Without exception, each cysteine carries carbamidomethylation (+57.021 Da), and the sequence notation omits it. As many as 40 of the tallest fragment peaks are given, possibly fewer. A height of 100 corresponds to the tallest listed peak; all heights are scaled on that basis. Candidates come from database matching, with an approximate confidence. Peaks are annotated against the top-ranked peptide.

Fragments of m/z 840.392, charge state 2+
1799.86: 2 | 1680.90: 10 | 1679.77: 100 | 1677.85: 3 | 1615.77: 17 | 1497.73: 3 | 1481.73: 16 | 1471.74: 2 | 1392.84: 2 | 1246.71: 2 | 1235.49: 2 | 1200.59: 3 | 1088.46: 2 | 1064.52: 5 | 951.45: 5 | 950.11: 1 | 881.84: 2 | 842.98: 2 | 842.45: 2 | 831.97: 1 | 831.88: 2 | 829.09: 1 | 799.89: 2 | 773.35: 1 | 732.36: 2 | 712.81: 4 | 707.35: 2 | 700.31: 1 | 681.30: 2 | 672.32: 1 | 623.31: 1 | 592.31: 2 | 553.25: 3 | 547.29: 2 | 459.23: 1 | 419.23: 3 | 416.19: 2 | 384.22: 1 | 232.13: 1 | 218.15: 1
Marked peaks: 218.15 -> y2 | 592.31 -> y5 | 707.35 -> y6 | 712.81 -> y11²⁺ | 416.19 -> b4 | 553.25 -> b5 | 700.31 -> b6 | 1088.46 -> b9 | 1235.49 -> b10 | 672.32 -> a6 | 831.88 -> precursor-NH3²⁺ | 1679.77 -> precursor
Interpretation: AALCHFCIDM[Oxidation]LNAK [90%]
Formula: C71H114N20O21S3; Share of listed intensity explained: 55%; Protein match: Alpha-soluble NSF attachment protein (Napa, Q9DB05); Neutral mass: 1678.769 Da; Residues the ladder does not order: A1-L3, C7-I8, L11-N12, A13-K14

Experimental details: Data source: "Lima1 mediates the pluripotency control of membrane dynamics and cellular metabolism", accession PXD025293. Source species: Mus musculus. The study examines the role of Lima1 in mouse embryos and pluripotent stem cells, including its control by the naive pluripotency circuit and its function in membrane blebbing and mitochondrial energetics. This proteomics dataset identifies potential Lima1 interactors by proximity-dependent biotinylation followed by enrichment of biotinylated peptides. Sample conditions: treatment: proximity-dependent biotinylation of Lima1 interactors; extract: anti-biotin antibody enrichment of biotinylated peptides. Digestion protease: trypsin. For these measurements the instrument was timsTOF Pro. Charge deconvolution was applied to those fragments whose charge was readable.